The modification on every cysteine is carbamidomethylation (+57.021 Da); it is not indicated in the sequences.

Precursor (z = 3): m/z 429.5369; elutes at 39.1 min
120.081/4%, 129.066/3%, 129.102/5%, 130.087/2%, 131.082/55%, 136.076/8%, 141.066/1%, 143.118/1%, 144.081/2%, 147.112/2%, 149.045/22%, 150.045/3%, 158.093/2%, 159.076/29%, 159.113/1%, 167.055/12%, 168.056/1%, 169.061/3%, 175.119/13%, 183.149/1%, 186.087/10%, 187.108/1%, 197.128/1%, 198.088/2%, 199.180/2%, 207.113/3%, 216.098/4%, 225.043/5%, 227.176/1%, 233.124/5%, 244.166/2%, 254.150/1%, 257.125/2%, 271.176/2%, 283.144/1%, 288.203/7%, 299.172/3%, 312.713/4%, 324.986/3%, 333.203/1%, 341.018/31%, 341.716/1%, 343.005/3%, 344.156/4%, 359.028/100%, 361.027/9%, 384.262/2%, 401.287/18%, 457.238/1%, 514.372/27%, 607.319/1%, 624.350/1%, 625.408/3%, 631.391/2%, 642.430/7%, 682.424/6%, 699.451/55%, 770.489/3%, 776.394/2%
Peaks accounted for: 175.119 [y1 +R], 776.394 [y6], 457.238 [y7 2+ +H], 158.093 [y1-NH3], 120.081 [F immonium]
Candidate: VCNHPDLFER, highly likely, 90%
Mods: only the fixed ones; Theoretical neutral mass: 1285.5874 Da; Mass error: +1.2 ppm
Another precursor seems to contribute: SAGQILLR, charge 2, m/z 429.26; its peaks: 159.076 [b2], 216.098 [b3], 288.203 [y2], 344.156 [b4], 401.287 [y3], 514.372 [y4], 642.430 [y5], 699.451 [y6], 770.489 [y7]

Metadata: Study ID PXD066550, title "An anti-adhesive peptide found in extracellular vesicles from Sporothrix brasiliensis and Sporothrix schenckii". The analysed material came from Sporothrix sp. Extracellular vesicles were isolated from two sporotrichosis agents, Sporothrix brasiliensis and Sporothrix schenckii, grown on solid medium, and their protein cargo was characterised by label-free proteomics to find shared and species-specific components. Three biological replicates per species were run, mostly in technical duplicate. Enzymatic digestion was performed using trypsin. The measurements used Orbitrap Exploris 480 as the mass spectrometer and HCD for fragmentation.